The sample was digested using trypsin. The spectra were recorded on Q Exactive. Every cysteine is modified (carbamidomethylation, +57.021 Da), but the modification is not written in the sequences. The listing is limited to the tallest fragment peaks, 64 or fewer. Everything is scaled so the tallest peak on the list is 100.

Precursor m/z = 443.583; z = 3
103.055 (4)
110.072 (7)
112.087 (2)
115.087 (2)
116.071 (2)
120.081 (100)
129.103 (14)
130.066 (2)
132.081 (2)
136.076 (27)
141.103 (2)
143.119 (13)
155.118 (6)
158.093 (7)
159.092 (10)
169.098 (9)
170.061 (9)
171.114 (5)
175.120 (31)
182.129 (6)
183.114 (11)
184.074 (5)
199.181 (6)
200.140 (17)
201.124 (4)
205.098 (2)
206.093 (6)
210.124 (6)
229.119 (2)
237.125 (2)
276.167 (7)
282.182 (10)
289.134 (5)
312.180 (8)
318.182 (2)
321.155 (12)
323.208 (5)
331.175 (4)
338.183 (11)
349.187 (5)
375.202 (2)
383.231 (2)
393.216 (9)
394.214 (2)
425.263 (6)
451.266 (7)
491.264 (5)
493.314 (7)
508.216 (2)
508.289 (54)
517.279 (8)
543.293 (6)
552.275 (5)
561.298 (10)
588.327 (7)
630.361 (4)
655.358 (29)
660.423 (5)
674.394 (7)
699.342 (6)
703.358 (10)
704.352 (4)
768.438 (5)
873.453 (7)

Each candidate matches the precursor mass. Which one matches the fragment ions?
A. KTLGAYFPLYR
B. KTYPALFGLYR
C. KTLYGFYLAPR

B, KTYPALFGLYR. Matched b and y ions: 3 for A, 9 for B and 2 for C.

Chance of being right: 0.99
Fragment annotation:
175.120 y1
338.183 y2
451.266 y3
508.289 y4
655.358 y5
768.438 y6
393.216 b3
561.298 b5
674.394 b6
158.093 y1-17
321.155 y2-17
491.264 y4-17
375.202 b3-18
237.125 b4-17(2+)
543.293 b5-18
141.103 PA-28 internal
143.119 GL-28 internal
169.098 PA internal
171.114 GL internal
205.098 FG internal
282.182 PAL internal
318.182 LFG internal
112.087 immonium R-17
120.081 immonium F
136.076 immonium Y